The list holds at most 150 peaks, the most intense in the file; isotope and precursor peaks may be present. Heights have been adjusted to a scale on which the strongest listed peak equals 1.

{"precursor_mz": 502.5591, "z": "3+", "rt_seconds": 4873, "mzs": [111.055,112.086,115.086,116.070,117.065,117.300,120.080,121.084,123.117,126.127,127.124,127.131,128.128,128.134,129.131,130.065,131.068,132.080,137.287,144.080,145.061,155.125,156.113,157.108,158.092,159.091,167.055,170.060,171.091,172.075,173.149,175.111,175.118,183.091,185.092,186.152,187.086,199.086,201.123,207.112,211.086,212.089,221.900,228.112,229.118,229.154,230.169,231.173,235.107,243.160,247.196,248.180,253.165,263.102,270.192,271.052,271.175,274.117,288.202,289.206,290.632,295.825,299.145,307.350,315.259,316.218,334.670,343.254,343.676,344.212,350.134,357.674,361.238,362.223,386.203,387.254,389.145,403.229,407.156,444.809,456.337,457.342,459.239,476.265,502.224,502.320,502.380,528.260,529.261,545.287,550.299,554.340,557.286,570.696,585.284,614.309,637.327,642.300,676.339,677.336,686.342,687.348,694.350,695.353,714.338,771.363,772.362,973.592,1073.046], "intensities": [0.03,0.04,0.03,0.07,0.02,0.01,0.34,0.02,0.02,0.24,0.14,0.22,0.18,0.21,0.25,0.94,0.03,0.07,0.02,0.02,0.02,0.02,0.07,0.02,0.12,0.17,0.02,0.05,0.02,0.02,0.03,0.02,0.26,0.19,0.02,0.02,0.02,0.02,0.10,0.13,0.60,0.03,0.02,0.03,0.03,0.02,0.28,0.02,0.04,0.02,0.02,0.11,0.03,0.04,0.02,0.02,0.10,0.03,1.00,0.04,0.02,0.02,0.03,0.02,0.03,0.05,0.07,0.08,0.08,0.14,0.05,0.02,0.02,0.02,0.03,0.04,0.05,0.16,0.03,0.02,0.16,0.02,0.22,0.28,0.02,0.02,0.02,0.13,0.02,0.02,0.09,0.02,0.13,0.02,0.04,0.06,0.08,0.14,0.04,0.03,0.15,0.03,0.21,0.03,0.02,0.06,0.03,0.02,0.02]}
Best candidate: [TMT6plex]-NDS[Phospho]WGSFDLR [firm]
Modifications: a TMT 6/10/11-plex tag on the N-terminus and phosphorylation on S3; Precursor mass error: +0.3 ppm; Intensity explained: 55%; Bond coverage: 8 of 9; Species: Homo sapiens; Precursor neutral mass: 1504.655 Da; Stretches of unproven order: S3-W4
Fragment annotation: 112.086 -> immonium R-NH3; 117.065 -> int. GS-CO; 120.080 -> immonium F; 121.084 -> immonium F 13C; 126.127 -> reporter; 127.124 -> reporter; 127.131 -> reporter; 128.128 -> reporter; 128.134 -> reporter; 129.131 -> reporter; 145.061 -> int. GS; 157.108 -> y1-H2O; 158.092 -> y1-NH3; 159.091 -> immonium W; 175.118 -> y1; 201.123 -> int. DL-CO; 207.112 -> int. SF-CO; 229.118 -> int. DL; 230.169 -> whole tag; 231.173 -> whole tag 13C; 235.107 -> int. SF; 263.102 -> int. FD; 270.192 -> y2-H2O; 271.175 -> y2-NH3; 288.202 -> y2; 289.206 -> y2 13C; 316.218 -> a1; 344.212 -> b1; 350.134 -> int. SFD; 386.203 -> y3-NH3; 403.229 -> y3; 407.156 -> int. GSFD; 459.239 -> b2; 528.260 -> b3-H3PO4; 529.261 -> b3-H3PO4 13C; 550.299 -> y4; 637.327 -> y5; 676.339 -> y6-H2O; 694.350 -> y6; 695.353 -> y6 13C; 714.338 -> b4-H3PO4; 771.363 -> b5-H3PO4; 772.362 -> b5-H3PO4 13C

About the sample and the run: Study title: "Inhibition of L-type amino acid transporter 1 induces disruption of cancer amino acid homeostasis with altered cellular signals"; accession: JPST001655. The biological source of the sample is Homo sapiens. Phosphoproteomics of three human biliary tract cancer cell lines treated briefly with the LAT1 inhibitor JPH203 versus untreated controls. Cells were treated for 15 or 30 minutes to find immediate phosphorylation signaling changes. The sample: material: biliary tract cancer cells; strain: KKU-100; time: 15 min; extract: Fe(III)-IMAC phosphopeptide enrichment. Digestion protease: trypsin. MS/MS acquired on Q Exactive.